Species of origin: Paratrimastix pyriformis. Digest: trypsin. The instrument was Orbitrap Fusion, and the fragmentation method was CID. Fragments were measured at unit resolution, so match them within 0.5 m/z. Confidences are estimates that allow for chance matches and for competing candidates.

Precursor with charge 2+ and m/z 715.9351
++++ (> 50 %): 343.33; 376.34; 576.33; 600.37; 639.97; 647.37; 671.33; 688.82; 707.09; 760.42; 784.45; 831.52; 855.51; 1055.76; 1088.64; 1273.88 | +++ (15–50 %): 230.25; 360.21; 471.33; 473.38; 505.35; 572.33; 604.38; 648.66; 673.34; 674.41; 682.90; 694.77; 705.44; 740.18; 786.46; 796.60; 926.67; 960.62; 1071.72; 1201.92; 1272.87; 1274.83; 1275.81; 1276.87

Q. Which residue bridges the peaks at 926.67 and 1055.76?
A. Observed 129.09, residue mass 129.04, matched to glutamate (E).

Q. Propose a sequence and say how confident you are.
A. (tmt)-LQEALAAEK(tmt) [almost certain, 99%]

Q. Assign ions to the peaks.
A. 343.33 -> b_1, 376.34 -> y_1, 471.33 -> b_2, 505.35 -> y_2, 572.33 -> a_3, 576.33 -> y_3, 600.37 -> b_3, 647.37 -> y_4, 671.33 -> b_4, 707.09 -> p-H2O 2+, 760.42 -> y_5, 784.45 -> b_5, 831.52 -> y_6, 855.51 -> b_6, 926.67 -> b_7, 960.62 -> y_7, 1055.76 -> b_8, 1088.64 -> y_8

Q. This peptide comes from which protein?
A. IQ calmodulin-binding motif protein (PAPYR_1826, A0ABQ8URD3), residues 100 to 108.

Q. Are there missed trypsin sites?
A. Missed cleavages: none.

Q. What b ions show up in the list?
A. b1, b2, b3, b4, b5, b6, b7 and b8.